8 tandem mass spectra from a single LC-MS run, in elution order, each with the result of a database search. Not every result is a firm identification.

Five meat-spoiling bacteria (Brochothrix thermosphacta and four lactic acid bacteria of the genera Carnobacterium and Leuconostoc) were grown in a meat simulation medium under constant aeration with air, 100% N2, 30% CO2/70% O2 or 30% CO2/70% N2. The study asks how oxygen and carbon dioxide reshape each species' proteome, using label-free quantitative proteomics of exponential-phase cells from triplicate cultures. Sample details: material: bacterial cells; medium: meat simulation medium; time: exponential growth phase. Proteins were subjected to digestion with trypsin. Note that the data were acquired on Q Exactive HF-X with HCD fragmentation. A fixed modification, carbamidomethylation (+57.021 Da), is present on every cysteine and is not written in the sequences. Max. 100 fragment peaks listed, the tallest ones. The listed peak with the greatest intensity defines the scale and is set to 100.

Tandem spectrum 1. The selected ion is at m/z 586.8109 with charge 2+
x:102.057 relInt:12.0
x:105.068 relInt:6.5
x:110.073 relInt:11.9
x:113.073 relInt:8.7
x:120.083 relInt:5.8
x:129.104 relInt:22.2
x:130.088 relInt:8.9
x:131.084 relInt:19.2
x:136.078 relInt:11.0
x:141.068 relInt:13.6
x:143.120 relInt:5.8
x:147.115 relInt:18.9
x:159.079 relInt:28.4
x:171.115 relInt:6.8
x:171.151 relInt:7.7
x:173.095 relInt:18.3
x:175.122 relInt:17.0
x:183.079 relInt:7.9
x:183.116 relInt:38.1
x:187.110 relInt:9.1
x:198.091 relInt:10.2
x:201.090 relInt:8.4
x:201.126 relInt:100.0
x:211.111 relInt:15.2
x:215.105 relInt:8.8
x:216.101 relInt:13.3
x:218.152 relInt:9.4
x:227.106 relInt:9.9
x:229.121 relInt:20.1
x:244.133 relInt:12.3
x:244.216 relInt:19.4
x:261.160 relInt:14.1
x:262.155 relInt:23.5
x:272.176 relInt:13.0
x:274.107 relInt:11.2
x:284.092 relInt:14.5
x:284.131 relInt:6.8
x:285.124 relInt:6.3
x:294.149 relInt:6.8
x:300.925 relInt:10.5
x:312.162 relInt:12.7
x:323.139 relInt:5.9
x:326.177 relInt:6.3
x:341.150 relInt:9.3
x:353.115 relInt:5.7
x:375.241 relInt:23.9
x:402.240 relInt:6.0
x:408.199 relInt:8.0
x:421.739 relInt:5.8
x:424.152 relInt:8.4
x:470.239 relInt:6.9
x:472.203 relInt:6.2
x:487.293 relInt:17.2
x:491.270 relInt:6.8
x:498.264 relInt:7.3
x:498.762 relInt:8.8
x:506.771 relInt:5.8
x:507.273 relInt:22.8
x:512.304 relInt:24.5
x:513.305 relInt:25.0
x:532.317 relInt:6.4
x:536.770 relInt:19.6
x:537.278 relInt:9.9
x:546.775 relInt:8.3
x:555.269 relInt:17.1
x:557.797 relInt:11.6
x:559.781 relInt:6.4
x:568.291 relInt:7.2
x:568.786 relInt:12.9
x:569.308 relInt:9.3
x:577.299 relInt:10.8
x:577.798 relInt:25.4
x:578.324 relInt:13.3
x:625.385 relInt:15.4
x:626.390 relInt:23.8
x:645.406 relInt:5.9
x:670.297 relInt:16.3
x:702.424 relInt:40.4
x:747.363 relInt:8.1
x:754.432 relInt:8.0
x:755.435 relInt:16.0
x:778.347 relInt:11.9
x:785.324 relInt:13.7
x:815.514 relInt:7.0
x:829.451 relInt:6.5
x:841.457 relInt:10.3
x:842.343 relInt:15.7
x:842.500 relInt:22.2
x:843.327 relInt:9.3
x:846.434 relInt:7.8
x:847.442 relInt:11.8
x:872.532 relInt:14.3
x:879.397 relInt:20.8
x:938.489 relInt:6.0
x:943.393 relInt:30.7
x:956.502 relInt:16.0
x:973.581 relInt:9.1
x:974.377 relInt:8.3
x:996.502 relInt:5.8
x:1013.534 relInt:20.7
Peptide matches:
* GTGNSELHLSR with an M+2 precursor	near certain
PTMs: none; Matched intensity: 23%; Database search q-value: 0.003
Fragment assignments:
102.057: imm(E)
110.073: imm(H)
131.084: a2
141.068: b2-H2O
159.079: b2
175.122: y1
198.091: b3-H2O
216.101: b3
262.155: y2
375.241: y3
506.771: y9^2+
507.273: y9^2+ isotope
512.304: y4
513.305: y4 isotope
625.385: y5
626.390: y5 isotope
754.432: y6
755.435: y6 isotope
938.489: y8-NH3

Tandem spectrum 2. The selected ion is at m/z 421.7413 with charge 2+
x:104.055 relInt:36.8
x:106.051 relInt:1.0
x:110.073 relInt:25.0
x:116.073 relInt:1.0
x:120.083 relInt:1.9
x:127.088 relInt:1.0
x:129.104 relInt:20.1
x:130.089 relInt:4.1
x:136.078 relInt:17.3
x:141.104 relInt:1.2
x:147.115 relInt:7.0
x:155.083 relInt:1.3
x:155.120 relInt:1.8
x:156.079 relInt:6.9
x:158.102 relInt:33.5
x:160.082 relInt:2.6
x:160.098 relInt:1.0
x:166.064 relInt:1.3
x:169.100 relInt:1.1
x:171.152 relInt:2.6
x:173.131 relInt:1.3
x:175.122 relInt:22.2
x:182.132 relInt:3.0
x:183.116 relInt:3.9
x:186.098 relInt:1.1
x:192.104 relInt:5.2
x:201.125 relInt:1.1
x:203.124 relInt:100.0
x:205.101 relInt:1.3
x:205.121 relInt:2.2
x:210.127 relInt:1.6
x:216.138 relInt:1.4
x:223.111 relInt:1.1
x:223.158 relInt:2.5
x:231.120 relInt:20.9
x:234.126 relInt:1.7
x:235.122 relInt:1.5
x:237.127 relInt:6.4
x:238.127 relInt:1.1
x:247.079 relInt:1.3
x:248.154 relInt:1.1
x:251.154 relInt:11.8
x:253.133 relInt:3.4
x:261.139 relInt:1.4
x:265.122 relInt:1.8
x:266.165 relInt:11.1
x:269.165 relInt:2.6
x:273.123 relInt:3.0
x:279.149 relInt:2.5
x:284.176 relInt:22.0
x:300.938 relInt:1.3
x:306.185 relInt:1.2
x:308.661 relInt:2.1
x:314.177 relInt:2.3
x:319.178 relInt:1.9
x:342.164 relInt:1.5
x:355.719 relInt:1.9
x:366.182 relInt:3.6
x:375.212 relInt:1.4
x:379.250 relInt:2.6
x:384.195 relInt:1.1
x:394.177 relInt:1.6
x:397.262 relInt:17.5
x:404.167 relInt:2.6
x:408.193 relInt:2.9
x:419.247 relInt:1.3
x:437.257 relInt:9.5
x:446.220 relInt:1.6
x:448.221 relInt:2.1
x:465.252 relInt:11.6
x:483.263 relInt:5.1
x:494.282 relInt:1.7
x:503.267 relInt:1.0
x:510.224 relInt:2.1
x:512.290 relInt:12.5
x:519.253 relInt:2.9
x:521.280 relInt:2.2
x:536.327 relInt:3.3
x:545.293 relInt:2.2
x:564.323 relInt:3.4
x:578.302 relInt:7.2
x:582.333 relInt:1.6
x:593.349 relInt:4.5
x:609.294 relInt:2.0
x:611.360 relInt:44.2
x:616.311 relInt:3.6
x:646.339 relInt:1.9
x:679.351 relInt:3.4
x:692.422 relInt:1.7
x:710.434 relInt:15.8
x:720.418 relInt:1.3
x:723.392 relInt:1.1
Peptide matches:
* MVVDLHK with an M+1 precursor	near certain
PTMs: none; Matched intensity: 63%; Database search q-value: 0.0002
Fragment assignments:
104.055: imm(M)
110.073: imm(H)
129.104: y1-H2O
130.089: y1-NH3
147.115: y1
203.124: a2
223.158: int(LH-CO)
231.120: b2
251.154: int(LH)
266.165: y2-H2O
284.176: y2
306.185: y5^2+
314.177: int(VVD)
355.719: y6^2+
366.182: int(DLH)
379.250: y3-H2O
397.262: y3
465.252: int(VDLH)
494.282: y4-H2O
512.290: y4
593.349: y5-H2O
611.360: y5
692.422: y6-H2O
710.434: y6

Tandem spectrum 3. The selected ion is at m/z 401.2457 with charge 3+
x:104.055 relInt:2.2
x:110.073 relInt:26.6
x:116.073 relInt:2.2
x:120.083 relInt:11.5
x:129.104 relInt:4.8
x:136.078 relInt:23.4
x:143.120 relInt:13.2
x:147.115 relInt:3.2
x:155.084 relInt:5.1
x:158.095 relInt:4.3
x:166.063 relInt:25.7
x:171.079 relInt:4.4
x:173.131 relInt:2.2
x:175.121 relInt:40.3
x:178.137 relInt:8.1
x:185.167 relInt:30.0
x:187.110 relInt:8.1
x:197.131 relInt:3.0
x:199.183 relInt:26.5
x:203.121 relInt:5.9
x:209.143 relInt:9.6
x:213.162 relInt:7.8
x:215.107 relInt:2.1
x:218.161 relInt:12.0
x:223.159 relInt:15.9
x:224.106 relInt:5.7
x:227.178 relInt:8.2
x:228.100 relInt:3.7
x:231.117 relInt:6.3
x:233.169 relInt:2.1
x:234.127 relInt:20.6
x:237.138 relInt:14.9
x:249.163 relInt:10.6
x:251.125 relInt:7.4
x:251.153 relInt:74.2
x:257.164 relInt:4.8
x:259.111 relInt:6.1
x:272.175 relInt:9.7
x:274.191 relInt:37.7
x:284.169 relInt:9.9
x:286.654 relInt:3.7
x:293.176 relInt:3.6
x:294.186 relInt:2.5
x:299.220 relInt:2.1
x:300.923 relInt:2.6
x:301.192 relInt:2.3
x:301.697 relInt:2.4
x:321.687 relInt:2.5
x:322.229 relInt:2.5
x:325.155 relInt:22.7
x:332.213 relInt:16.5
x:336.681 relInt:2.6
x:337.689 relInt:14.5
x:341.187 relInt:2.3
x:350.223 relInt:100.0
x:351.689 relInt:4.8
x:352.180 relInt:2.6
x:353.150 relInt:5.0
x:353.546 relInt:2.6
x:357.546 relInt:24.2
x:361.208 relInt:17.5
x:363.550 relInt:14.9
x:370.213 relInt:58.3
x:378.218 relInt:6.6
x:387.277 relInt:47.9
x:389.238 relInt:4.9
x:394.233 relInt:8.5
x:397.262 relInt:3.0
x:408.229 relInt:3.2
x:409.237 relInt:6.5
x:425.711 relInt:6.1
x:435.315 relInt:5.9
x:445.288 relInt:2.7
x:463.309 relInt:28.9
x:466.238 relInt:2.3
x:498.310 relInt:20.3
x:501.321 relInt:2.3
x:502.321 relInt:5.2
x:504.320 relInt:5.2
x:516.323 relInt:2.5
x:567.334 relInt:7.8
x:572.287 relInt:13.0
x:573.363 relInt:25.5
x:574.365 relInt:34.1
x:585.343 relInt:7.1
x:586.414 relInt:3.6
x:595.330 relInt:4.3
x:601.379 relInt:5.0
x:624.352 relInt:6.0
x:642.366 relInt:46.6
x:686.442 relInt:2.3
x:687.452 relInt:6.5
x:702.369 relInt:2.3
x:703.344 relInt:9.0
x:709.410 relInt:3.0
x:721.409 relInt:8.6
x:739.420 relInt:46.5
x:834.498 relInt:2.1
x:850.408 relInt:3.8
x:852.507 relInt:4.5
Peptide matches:
* LHVIPGS(-18.01)ELVR	toss-up
* LHVIPGSE(-18.01)LVR	long shot
Same sequence; the site is what is uncertain.
Fragment assignments, assuming the first:
110.073: imm(H)
155.084: int(PG)
158.095: y1-NH3
175.121: y1
185.167: int(VI-CO)
209.143: int(HV-CO)
213.162: int(VI)
223.159: a2
224.106: int(PGS(-18.01))
237.138: int(HV)
251.153: b2
257.164: y2-NH3
274.191: y2
284.169: y5-H2O^2+
293.176: y5^2+
321.687: y6^2+
322.229: a3
332.213: b3-H2O
350.223: b3
353.150: int(PGS(-18.01)E)
361.208: y7-H2O^2+
363.550: y10^3+
370.213: y7^2+
387.277: y3
408.229: b8^2+
435.315: a4
463.309: b4
466.238: int(PGS(-18.01)EL)
498.310: y4-H2O
516.323: y4
567.334: y5-H2O
585.343: y5
624.352: y6-H2O
642.366: y6
721.409: y7-H2O
739.420: y7
834.498: y8-H2O
852.507: y8

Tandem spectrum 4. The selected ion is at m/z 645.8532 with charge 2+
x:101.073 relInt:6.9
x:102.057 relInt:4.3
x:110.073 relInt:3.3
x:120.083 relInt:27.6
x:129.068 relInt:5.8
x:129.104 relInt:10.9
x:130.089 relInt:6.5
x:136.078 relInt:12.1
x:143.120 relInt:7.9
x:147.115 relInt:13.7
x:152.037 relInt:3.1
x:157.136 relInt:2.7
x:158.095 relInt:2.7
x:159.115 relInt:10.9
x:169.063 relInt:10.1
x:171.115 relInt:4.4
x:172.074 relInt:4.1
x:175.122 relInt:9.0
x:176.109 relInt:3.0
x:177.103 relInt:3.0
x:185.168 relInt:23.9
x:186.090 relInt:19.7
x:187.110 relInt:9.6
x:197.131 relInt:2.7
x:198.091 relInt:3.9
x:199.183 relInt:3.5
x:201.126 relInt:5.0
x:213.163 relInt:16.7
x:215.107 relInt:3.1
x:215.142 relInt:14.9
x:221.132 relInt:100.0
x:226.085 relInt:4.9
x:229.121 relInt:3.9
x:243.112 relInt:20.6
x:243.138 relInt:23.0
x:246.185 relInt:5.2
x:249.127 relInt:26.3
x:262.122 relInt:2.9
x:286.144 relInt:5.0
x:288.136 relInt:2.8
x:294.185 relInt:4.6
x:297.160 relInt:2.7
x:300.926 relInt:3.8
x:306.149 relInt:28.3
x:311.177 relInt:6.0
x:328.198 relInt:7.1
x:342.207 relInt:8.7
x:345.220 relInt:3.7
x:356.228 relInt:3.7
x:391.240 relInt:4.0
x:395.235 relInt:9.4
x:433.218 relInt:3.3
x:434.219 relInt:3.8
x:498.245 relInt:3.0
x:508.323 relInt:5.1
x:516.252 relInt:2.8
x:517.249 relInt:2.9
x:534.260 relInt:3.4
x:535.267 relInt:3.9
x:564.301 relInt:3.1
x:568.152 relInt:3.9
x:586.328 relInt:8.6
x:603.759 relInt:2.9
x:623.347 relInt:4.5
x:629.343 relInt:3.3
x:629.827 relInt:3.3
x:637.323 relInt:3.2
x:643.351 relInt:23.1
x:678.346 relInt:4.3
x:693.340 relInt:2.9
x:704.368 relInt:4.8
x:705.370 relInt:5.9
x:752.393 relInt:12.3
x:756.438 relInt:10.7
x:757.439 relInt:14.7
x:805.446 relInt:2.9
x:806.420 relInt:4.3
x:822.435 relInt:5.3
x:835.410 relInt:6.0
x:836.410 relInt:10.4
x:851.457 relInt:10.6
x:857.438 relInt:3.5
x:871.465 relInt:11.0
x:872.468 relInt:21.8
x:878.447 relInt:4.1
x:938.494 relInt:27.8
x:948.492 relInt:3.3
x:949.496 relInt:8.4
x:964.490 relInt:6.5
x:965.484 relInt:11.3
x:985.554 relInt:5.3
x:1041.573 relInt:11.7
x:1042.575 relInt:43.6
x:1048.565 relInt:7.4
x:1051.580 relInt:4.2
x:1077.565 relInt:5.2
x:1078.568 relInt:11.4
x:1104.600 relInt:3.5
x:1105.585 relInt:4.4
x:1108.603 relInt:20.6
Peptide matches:
* TFGLDIGPNEVK with an M+1 precursor	near certain
PTMs: none; Matched intensity: 44%; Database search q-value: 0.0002
Fragment assignments:
102.057: imm(E)
120.083: imm(F)
129.104: y1-H2O
130.089: y1-NH3
147.115: y1
221.132: a2
246.185: y2
249.127: b2
286.144: int(GLD)
288.136: b3-H2O
306.149: b3
342.207: int(LDI)
516.252: b5-H2O
534.260: b5
535.267: b5 isotope
586.328: y5
629.343: b6-H2O
643.351: y6
704.368: b7
705.370: b7 isotope
756.438: y7
757.439: y7 isotope
871.465: y8
872.468: y8 isotope
1041.573: y10
1042.575: y10 isotope

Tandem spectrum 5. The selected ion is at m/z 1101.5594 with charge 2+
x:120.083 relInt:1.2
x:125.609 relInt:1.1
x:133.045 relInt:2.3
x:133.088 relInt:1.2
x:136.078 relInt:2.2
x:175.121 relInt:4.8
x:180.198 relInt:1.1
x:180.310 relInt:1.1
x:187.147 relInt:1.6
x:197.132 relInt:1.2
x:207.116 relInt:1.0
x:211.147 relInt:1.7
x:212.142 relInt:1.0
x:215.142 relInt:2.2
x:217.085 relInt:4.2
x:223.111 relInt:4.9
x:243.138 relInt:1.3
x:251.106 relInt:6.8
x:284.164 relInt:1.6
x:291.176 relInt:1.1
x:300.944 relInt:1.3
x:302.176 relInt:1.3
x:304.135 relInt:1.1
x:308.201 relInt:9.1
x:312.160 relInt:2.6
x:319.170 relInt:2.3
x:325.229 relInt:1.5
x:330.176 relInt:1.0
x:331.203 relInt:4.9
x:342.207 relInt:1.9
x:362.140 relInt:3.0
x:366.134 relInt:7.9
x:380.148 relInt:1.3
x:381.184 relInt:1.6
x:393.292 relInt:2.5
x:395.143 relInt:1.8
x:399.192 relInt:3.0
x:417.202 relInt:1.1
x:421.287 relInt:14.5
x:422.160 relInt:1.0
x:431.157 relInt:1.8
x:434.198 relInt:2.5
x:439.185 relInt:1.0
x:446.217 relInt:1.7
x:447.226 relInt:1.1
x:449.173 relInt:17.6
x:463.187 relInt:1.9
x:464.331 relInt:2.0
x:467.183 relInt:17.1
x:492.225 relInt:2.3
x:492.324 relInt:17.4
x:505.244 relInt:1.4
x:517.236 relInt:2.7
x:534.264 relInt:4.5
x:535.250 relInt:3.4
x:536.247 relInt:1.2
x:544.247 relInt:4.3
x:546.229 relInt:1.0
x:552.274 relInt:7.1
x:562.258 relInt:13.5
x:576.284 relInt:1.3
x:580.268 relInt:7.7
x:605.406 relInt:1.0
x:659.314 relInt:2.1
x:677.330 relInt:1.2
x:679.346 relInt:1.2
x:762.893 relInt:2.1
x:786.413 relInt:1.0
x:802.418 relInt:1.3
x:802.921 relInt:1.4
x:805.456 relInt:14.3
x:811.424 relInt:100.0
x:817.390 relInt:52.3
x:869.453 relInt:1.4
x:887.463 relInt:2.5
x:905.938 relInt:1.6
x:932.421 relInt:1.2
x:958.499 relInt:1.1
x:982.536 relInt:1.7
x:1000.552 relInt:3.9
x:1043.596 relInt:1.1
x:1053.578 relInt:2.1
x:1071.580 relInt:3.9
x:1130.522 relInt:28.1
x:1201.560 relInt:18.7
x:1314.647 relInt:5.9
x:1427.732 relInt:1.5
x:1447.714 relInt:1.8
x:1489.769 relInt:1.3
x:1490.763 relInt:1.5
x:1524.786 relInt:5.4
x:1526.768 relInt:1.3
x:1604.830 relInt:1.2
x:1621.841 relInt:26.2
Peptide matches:
* SYDTLPPLLAPTDPGSATNDR with an M+1 precursor	near certain
PTMs: none; Matched intensity: 81%; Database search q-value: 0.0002
Fragment assignments:
136.078: imm(Y)
175.121: y1
187.147: int(TL-CO)
197.132: int(TL-H2O)
211.147: int(LP)
215.142: int(TL)
217.085: int(DT)
223.111: a2
251.106: b2
308.201: int(LPP)
362.140: int(YDT-H2O)
366.134: b3
380.148: int(YDT)
421.287: int(LPPL)
439.185: a4
449.173: b4-H2O
467.183: b4
492.324: int(PPLLA)
505.244: y4
517.236: y10^2+
552.274: a5
562.258: b5-H2O
576.284: y5
580.268: b5
659.314: b6-H2O
677.330: b6
762.893: y15^2+
802.418: y16-H2O^2+
802.921: y16-H2O^2+ isotope
811.424: y16^2+
817.390: y8
869.453: b8-H2O
887.463: b8
932.421: y9
982.536: b9-H2O
1000.552: b9
1043.596: a10
1053.578: b10-H2O
1071.580: b10
1130.522: y11
1201.560: y12
1314.647: y13
1427.732: y14
1524.786: y15
1621.841: y16

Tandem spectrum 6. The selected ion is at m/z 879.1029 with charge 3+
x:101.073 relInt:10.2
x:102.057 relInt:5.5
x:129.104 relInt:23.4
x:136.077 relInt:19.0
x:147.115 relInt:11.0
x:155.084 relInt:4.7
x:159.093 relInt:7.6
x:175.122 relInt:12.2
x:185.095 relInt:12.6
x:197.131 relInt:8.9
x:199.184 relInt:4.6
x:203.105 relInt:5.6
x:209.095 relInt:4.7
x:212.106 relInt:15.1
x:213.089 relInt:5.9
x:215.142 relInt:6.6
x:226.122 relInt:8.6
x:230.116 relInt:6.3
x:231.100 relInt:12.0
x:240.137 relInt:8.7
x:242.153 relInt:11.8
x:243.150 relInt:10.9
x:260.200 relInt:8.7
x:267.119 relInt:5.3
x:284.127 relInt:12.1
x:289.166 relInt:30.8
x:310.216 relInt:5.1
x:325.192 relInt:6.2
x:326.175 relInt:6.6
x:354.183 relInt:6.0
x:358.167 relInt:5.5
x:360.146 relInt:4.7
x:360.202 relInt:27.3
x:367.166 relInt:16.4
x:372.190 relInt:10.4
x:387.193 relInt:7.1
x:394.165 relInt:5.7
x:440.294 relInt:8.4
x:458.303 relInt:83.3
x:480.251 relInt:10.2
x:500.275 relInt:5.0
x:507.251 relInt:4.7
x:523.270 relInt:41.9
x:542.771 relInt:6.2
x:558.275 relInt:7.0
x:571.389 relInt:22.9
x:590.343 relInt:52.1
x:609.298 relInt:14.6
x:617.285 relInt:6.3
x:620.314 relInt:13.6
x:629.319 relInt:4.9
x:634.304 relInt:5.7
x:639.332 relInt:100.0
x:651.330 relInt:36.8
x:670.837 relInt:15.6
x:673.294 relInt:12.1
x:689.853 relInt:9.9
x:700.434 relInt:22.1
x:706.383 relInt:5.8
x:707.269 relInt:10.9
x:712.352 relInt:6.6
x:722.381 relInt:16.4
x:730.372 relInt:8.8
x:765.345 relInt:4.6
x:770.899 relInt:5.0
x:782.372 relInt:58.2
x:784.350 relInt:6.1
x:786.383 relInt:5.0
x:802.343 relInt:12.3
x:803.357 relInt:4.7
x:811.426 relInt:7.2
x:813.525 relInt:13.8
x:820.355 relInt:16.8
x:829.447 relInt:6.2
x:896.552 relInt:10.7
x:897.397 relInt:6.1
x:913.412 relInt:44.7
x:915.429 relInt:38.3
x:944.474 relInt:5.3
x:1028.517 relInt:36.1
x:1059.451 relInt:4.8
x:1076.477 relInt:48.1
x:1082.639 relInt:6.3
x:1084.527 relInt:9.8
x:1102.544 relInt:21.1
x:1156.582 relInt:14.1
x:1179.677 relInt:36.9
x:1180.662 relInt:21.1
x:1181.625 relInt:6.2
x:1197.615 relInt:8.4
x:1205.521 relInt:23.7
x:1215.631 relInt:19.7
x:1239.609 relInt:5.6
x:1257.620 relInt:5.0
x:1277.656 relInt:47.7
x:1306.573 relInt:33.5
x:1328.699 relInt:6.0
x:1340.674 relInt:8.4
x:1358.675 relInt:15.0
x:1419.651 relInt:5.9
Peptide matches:
* EKTEEIVDSALLTEYMMQYANR with an M+1 precursor	near certain
PTMs: none; Matched intensity: 37%; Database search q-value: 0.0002
Fragment assignments:
101.073: imm(Q)
102.057: a1
136.077: imm(Y)
175.122: y1
240.137: b2-H2O
289.166: y2
360.146: int(TEE)
360.202: y3
387.193: int(DSAL)
394.165: int(TEY)
507.251: b9-H2O^2+
523.270: y4
542.771: b10-H2O^2+
617.285: b5
634.304: y5-NH3
651.330: y5
706.383: b13-H2O^2+
712.352: b6-H2O
730.372: b6
765.345: y6-NH3
770.899: b14-H2O^2+
782.372: y6
811.426: b7-H2O
829.447: b7
913.412: y7
944.474: b8
1059.451: y8-NH3
1076.477: y8
1084.527: b10-H2O
1102.544: b10
1197.615: b11-H2O
1205.521: y9
1215.631: b11
1306.573: y10
1328.699: b12
1419.651: y11

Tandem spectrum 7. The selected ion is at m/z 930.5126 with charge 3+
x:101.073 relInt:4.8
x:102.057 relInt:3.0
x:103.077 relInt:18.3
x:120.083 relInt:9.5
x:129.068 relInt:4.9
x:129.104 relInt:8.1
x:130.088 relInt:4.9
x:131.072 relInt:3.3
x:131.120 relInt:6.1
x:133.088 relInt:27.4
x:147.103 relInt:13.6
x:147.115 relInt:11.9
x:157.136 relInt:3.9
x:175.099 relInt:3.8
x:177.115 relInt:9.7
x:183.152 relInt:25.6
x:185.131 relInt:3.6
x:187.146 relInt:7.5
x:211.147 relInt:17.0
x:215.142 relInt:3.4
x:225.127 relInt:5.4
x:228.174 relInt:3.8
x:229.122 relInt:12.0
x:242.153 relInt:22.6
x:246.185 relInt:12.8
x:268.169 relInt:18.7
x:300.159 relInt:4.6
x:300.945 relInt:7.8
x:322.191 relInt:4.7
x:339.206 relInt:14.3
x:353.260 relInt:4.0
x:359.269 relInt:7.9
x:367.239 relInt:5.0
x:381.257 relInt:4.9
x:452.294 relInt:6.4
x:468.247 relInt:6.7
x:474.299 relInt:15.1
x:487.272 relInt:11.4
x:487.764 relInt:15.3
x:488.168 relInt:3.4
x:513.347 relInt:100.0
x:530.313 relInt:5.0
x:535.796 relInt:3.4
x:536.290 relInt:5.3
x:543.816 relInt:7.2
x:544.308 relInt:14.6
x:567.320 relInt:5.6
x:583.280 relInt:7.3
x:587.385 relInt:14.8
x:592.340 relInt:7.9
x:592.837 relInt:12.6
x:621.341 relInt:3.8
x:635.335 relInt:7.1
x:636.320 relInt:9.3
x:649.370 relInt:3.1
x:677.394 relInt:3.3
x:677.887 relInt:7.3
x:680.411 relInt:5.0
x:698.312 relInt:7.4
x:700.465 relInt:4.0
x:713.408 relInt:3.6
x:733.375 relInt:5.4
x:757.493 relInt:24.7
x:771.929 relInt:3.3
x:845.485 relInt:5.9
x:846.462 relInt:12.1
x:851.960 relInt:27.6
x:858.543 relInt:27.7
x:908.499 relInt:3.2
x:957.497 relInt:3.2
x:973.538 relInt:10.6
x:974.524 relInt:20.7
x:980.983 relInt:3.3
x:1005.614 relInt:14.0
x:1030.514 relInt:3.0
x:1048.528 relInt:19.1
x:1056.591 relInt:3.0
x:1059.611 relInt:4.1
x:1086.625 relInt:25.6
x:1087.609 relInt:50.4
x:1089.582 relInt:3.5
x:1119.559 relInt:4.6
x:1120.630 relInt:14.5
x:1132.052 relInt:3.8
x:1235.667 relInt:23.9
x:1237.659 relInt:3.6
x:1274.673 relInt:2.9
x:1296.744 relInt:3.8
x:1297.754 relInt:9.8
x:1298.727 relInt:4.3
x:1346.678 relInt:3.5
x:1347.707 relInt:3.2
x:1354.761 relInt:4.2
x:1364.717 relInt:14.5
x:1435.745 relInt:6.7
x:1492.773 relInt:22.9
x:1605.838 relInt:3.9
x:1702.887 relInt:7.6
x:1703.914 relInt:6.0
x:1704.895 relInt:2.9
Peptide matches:
* LQAN(+0.98)AHPIQLPIGAEDDFTGIIDLVK	very likely
PTMs: deamidation on N4; Matched intensity: 59%; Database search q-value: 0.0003
Fragment assignments:
101.073: imm(Q)
102.057: imm(E)
120.083: imm(F)
129.068: int(GA)
129.104: y1-H2O
130.088: y1-NH3
147.115: y1
183.152: int(PI-CO)
211.147: int(PI)
225.127: b2-NH3
228.174: y2-H2O
229.122: int(ID)
242.153: b2
246.185: y2
268.169: int(PIG)
339.206: int(PIQ)
359.269: y3
381.257: int(LPIG)
452.294: int(PIQL)
474.299: y4
487.764: b9^2+
535.796: b10-NH3^2+
544.308: b10^2+
583.280: int(PIGAED)
587.385: y5
592.837: b11^2+
636.320: b6
649.370: b12^2+
677.887: b13^2+
700.465: y6
713.408: b14^2+
733.375: b7
757.493: y7
846.462: b8
851.960: y16^2+
858.543: y8
908.499: y17^2+
957.497: b9-NH3
974.524: b9
1005.614: y9
1059.611: a10
1087.609: b10
1120.630: y10
1235.667: y11
1274.673: y24^2+
1297.754: b12
1347.707: y12-NH3
1354.761: b13
1364.717: y12
1435.745: y13
1492.773: y14
1605.838: y15

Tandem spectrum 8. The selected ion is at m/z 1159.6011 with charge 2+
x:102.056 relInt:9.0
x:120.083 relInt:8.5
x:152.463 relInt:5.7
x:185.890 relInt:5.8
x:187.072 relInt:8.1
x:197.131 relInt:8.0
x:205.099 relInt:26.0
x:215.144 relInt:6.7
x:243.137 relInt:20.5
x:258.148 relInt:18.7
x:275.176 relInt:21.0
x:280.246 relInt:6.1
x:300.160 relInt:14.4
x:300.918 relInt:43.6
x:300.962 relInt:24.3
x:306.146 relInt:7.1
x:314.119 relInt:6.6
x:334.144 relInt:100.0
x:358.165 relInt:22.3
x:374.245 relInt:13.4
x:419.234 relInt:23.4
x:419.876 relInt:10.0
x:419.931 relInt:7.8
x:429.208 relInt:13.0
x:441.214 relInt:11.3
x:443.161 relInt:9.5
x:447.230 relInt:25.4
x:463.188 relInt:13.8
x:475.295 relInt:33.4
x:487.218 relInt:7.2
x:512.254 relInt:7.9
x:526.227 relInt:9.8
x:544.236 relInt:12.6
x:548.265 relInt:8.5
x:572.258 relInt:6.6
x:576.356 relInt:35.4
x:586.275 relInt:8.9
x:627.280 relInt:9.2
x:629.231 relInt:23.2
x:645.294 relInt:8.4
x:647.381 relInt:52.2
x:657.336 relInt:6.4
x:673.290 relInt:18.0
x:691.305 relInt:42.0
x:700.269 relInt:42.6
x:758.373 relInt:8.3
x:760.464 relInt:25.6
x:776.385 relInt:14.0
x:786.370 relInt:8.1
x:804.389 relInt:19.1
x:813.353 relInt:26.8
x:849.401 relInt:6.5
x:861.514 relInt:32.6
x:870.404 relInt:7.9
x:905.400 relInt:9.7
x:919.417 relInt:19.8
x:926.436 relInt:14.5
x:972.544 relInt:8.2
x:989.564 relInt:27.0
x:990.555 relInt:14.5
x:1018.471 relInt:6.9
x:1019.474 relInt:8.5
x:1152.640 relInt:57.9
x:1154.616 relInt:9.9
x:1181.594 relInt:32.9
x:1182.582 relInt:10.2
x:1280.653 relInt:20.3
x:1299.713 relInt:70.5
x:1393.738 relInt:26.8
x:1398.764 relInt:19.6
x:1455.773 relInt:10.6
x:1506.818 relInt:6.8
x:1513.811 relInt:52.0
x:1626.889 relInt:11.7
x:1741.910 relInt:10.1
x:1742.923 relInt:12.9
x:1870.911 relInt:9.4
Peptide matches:
* FGEIEDIDVFYQTIATTVQK with an M+1 precursor	near certain
PTMs: none; Matched intensity: 60%; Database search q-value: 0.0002
Fragment assignments:
102.056: imm(E)
120.083: imm(F)
187.072: int(GE)
197.131: int(TI-H2O)
205.099: b2
215.144: int(TI)
243.137: int(EI)
258.148: y2-NH3
275.176: y2
300.160: int(GEI)
306.146: a3
334.144: b3
358.165: int(IED)
374.245: y3
419.234: a4
447.230: b4
475.295: y4
647.381: y6
673.290: b6-H2O
691.305: b6
760.464: y7
786.370: b7-H2O
804.389: b7
861.514: y8
919.417: b8
972.544: y9-NH3
989.564: y9
1018.471: b9
1019.474: b9 isotope
1152.640: y10
1299.713: y11
1398.764: y12
1513.811: y13
1626.889: y14
1741.910: y15
1742.923: y15 isotope